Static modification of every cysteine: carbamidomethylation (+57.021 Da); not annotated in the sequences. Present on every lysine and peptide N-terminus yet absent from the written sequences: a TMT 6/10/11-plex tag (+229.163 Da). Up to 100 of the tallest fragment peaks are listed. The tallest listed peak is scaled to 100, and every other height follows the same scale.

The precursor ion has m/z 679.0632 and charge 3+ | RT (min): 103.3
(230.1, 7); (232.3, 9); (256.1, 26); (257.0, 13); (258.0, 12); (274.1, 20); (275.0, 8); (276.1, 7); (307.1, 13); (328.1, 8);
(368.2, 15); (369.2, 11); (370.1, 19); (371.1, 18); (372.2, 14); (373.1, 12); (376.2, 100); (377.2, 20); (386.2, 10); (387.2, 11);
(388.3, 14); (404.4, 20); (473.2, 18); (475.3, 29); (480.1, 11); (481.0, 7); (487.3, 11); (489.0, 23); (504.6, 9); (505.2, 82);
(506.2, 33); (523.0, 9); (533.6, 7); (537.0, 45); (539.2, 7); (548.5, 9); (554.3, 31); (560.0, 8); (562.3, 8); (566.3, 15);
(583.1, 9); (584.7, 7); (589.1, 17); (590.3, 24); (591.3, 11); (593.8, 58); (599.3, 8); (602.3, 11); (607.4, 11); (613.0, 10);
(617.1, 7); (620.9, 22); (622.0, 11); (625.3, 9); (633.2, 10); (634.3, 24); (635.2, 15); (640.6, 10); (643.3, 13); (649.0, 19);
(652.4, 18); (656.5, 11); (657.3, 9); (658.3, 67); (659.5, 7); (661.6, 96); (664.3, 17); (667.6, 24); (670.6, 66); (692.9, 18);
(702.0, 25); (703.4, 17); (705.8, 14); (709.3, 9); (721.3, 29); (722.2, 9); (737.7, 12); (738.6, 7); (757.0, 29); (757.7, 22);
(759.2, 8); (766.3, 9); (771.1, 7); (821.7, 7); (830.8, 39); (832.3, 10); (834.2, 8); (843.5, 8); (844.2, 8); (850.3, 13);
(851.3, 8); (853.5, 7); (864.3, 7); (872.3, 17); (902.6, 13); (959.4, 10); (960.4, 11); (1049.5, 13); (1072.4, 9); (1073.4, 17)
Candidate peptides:
#1 FLVLQEILESEEK, 0.99
PTMs: only the fixed ones; Calculated mass: 2034.1655 Da; Intensity explained: 31%; Bonds covered: 8 of 12; Protein: PDZ and LIM domain protein 1 (PDLIM1, O00151); Protein positions: 216-228; Taxon: Homo sapiens; Termini: one end was not made by the enzyme; Order taken from the database: F1-L4, Q5-E6
Ions assigned: 376.2 = y1 +K, 505.2 = y2 +E, 634.3 = y3 +E, 721.3 = y4 +S, 850.3 = y5 +E, 539.2 = y7++ +IL, 667.6 = y9++ +QE, 959.4 = b6, 537.0 = b7++ +I, 593.8 = b8++ +L, 658.3 = b9++ +E, 830.8 = b12++ +SEE, 506.2 = y2 iso1, 722.2 = y4 iso1, 851.3 = y5 iso1

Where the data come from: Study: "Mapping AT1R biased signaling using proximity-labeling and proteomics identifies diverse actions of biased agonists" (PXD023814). Sample organism: Homo sapiens. The sample: material: cells (streptavidin-enriched proximity-labeled proteins); genotype: doxycycline-inducible AT1R-APEX overexpression; extract: biotin-streptavidin enrichment; method: TMT multiplexed labeling, Orbitrap. Proteolysis was carried out with trypsin. Fragmentation by CID. Fragment m/z values are accurate only to about 0.5.